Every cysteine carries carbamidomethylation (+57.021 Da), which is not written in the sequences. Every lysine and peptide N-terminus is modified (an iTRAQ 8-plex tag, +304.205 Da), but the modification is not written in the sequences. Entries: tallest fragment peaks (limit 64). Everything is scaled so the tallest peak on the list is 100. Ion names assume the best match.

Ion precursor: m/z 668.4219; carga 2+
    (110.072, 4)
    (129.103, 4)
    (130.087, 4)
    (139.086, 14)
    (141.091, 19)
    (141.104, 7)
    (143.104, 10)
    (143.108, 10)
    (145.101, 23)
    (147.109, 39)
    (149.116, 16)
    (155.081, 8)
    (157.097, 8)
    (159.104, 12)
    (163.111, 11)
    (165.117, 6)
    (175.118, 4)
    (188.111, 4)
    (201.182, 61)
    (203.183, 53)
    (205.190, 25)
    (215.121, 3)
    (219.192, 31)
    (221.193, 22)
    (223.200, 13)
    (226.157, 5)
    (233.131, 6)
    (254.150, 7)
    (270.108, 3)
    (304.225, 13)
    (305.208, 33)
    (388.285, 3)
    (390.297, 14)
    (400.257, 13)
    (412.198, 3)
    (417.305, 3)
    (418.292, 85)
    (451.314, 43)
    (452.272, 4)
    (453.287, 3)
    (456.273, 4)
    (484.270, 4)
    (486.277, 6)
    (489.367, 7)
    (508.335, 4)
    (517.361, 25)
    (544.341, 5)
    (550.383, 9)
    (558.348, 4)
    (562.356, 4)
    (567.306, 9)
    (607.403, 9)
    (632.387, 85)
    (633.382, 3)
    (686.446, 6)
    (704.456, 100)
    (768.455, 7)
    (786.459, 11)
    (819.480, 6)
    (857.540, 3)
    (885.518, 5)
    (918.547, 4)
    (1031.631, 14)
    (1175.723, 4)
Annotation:
451.314: y1 +K
550.383: y2 +V
607.403: y3 +G
704.456: y4 +P
819.480: y5 +D
918.547: y6 +V
418.292: b1 +L
517.361: b2 +V
632.387: b3 +D
786.459: b5 +PG
686.446: y4-18
768.455: b5-18
390.297: a1
489.367: a2
129.103: internal GV-28
155.081: internal PG
157.097: internal GV
254.150: internal PGV
270.108: internal DPG
305.208: intact tag
Peptide call: LVDPGVK
Conf.: 0.99
Runners-up: none
Mass error: -6.8 ppm | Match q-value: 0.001 | Measured neutral mass: 1334.829 Da

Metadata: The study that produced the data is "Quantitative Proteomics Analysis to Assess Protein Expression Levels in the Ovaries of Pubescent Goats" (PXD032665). The sample was sourced from Capra hircus. Recorded for this sample: strain: Anhui white goat; material: ovary; itraq mix: prepubertal and pubertal ovaries. Protease: trypsin. MS instrument: Q Exactive HF.